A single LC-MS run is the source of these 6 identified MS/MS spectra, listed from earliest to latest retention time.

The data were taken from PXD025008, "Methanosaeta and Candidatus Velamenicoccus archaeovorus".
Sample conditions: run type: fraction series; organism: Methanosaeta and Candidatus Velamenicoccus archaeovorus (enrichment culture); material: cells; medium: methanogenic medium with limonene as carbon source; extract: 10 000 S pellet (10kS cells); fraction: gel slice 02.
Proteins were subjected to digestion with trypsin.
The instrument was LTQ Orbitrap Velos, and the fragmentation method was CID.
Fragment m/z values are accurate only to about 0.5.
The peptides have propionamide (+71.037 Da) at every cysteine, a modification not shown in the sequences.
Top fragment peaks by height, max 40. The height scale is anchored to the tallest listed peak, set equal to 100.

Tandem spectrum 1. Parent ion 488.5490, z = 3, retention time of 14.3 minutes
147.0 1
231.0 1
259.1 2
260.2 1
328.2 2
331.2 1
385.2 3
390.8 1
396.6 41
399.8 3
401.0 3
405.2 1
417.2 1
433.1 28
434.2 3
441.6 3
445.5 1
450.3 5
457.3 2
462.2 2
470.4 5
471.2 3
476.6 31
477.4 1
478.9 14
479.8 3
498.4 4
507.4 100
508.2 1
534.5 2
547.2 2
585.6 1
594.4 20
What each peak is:
| m/z | ion |
|---|---|
| 396.6 | y11+++ |
| 399.8 | y7++ |
| 433.1 | b3-H2O |
| 434.2 | b3-H2O isotope |
| 450.3 | y8++ |
| 462.2 | y4 |
| 478.9 | y9++ |
| 498.4 | y10-H2O++ |
| 507.4 | y10++ |
| 594.4 | y11++ |
Best match: EFCGGTHAQETGR [0.99]

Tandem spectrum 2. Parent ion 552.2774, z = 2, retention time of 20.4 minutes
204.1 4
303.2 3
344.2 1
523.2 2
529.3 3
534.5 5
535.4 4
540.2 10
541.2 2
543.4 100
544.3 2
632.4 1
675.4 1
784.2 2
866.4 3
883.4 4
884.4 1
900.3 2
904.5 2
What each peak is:
| m/z | ion |
|---|---|
| 204.1 | y2 |
| 303.2 | y3 |
| 540.2 | b5-NH3 |
| 541.2 | b5-NH3 isotope |
| 543.4 | precursor-H2O++ |
| 675.4 | y6 |
| 883.4 | b8-NH3 |
| 884.4 | b8-NH3 isotope |
| 900.3 | b8 |
| 904.5 | y8 |
Best match: QADNQPFVGK [0.90]

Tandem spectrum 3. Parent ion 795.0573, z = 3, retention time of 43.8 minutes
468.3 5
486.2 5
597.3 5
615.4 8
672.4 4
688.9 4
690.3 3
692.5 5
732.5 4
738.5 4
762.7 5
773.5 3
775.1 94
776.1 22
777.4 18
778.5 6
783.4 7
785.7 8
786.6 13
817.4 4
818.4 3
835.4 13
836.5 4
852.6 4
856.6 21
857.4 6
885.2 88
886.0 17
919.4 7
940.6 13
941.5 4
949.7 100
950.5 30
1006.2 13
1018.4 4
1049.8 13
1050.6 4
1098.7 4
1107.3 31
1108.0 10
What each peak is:
| m/z | ion |
|---|---|
| 486.2 | b5 |
| 597.3 | b6-H2O |
| 615.4 | b6 |
| 672.4 | b7 |
| 692.5 | y6 |
| 775.1 | y16++ |
| 817.4 | b8-H2O |
| 835.4 | b8 |
| 836.5 | b8 isotope |
| 856.6 | y17++ |
| 885.2 | y18++ |
| 940.6 | y19-H2O++ |
| 949.7 | y19++ |
| 1006.2 | y20++ |
| 1049.8 | y21++ |
| 1107.3 | y22++ |
Best match: AVDSLEGYPGGVGVM(+15.99)GGEPTIHPK [0.90]

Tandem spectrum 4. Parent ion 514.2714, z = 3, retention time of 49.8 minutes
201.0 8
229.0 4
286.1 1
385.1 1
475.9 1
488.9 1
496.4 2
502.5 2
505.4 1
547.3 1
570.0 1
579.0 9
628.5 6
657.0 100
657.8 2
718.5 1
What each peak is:
| m/z | ion |
|---|---|
| 201.0 | a2 |
| 229.0 | b2 |
| 579.0 | y10++ |
| 628.5 | y11++ |
| 657.0 | y12++ |
Best match: DLGVELHETPVGFK [0.90]

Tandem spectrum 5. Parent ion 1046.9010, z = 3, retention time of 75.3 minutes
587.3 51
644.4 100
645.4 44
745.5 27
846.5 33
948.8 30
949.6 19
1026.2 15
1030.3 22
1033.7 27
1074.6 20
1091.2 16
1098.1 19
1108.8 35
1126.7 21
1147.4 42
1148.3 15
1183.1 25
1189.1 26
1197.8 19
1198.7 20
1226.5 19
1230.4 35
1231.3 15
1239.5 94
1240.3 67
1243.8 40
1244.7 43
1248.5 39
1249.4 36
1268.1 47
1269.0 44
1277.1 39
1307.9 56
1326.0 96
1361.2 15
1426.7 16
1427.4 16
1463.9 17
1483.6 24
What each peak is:
| m/z | ion |
|---|---|
| 587.3 | y5 or b5 |
| 644.4 | y6 |
| 645.4 | y6 isotope |
| 745.5 | y7 |
| 846.5 | y8 |
| 948.8 | y18++ |
| 1074.6 | y10 |
| 1098.1 | y21++ or b21++ |
| 1147.4 | b22++ |
| 1183.1 | y23++ |
| 1197.8 | b23++ |
| 1226.5 | y24++ |
| 1239.5 | b24-H2O++ |
| 1243.8 | b12 |
| 1248.5 | b24++ |
| 1277.1 | y25++ or b25++ |
| 1426.7 | b28++ |
Best match: NVYIPTSLGANIPLAQLADIEVTTGPAMIR [0.90]

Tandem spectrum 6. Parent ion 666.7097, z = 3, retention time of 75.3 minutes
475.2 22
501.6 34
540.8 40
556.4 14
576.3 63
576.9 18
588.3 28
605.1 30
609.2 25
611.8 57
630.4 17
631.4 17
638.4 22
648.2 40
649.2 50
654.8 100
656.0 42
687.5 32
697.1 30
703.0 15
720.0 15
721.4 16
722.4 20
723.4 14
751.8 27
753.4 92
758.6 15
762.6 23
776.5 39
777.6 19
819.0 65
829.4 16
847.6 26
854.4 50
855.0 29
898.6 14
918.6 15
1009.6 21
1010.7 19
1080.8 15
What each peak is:
| m/z | ion |
|---|---|
| 475.2 | y5 |
| 540.8 | b11++ |
| 576.3 | b12++ |
| 588.3 | y6 or y13++ |
| 611.8 | b13++ |
| 697.1 | b15-H2O++ |
| 753.4 | b16-H2O++ |
| 762.6 | b16++ |
| 776.5 | y8 |
| 777.6 | y8 isotope |
| 819.0 | b17++ |
| 847.6 | y9 |
| 854.4 | b18++ |
| 918.6 | y10 |
| 1009.6 | b10 |
| 1080.8 | b11 |
Best match: TPLGLLDIDAAAASTLLASGK [0.90]